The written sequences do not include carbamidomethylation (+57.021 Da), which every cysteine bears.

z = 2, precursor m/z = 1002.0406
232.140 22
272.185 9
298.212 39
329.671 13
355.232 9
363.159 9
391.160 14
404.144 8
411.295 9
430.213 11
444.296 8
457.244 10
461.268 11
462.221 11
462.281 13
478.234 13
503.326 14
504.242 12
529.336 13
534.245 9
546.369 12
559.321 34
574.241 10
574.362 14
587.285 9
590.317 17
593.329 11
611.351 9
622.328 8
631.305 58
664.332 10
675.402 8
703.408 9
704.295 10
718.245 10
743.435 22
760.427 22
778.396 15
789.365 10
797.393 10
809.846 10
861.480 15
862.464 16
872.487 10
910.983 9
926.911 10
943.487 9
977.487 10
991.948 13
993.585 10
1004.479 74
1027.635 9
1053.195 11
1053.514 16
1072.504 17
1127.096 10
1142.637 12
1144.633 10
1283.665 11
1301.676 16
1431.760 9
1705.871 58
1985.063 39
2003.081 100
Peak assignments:
232.140: y2
444.296: y4
559.321: y5
743.435: y7
872.487: y8
1142.637: y11
622.328: y12^2
1705.871: y16
298.212: b3
411.295: b4
574.362: b5
703.408: b6
760.427: b7
861.480: b8
1283.665: y13-NH3
546.369: a5
2003.081: p
Putative peptide: IALIYEGTNGVQ(deam)ALDLVGR
ID confidence: 90%
Other contenders: IALIYEGTN(deam)GVQALDLVGR [5%]
Localization is not certain.
Mods: deamidation on Q12; Theoretical neutral mass: 2002.0735 Da; Precursor mass error: -3.4 ppm; Bond coverage: 11 of 18; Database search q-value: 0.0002; Organism: Caulobacter vibrioides; Precursor neutral mass: 2002.067 Da; Order not shown by the fragments: I1-L3, N9-V11, A13-L14, L16-V17, G18-R19

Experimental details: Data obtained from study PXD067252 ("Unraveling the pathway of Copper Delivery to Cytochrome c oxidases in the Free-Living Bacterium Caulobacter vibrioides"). This sample is of Caulobacter vibrioides NA1000 origin. Sample conditions: strain: NA1000; material: whole cells. The proteins had been digested by trypsin. The instrument used was timsTOF Pro.